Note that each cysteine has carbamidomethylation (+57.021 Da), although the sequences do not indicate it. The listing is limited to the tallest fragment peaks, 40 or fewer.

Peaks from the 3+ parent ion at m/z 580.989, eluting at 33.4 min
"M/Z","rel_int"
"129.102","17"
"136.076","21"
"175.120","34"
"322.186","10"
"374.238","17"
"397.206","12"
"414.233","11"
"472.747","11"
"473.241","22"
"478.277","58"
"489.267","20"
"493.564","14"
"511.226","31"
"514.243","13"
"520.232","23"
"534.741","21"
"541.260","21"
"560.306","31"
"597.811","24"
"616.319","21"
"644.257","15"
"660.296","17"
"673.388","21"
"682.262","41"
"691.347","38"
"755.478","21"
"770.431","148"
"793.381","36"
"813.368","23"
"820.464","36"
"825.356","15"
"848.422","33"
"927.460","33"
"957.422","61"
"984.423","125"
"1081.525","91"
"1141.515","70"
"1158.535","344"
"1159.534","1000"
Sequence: TTGDKILNQPLADIGGK (strong)
Modified residues: none
Elemental formula: C75H129N21O26
Calculated mass: 1739.9418 Da
Share of listed intensity explained: 12%
Backbone bonds with an ion: 7 of 16
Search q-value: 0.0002
Species: Chlamydomonas reinhardtii
Neutral mass: 1739.945 Da
Residues whose order the peaks leave open: T2-I6, L7-Q9, I14-K17
Peak labels: y4 at 374.238; y5 at 489.267; y6 at 560.306; y7 at 673.388; y8 at 770.431; y16^2 at 820.464; b6 at 616.319; y1-H2O at 129.102

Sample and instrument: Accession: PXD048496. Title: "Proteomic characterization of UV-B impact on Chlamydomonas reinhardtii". Source species: Chlamydomonas reinhardtii. Conditions of this sample: material: cells, membrane-enriched pellet; treatment: UV-B; time: 16 h; medium: High Salt Medium. The proteins were cleaved with trypsin. Instrument used: Q Exactive HF.